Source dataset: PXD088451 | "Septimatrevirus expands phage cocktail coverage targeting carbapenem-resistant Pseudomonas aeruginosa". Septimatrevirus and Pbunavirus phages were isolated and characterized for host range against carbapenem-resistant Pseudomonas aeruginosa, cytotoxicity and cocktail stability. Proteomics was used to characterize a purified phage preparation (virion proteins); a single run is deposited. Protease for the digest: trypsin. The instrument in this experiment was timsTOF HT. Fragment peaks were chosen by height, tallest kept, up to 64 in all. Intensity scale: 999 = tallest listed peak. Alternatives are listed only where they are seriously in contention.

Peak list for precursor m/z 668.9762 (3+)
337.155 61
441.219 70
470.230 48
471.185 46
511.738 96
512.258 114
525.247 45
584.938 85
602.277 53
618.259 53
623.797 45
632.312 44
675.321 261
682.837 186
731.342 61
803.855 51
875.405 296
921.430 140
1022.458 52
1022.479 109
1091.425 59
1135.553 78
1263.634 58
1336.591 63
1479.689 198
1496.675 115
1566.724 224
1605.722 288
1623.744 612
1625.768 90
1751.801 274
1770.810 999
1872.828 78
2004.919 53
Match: YAFGSDTQLFAEYAHER [0.99]
Formula: C91H125N23O29; Theoretical neutral mass: 2003.9014 Da; Observed mass: 2003.907 Da
Matched peaks:
* 441.219 = y3
* 511.738 = y8 2+
* 512.258 = y4
* 623.797 = y10-NH3 2+
* 632.312 = y10 2+
* 675.321 = y5
* 682.837 = y11 2+
* 731.342 = y12-H2O 2+
* 803.855 = y14-NH3 2+
* 875.405 = y7
* 921.430 = y16 2+
* 1022.479 = y8
* 1135.553 = y9
* 1479.689 = y12
* 1566.724 = y13
* 1605.722 = y14-H2O
* 1623.744 = y14
* 1770.810 = y15
* 2004.919 = prec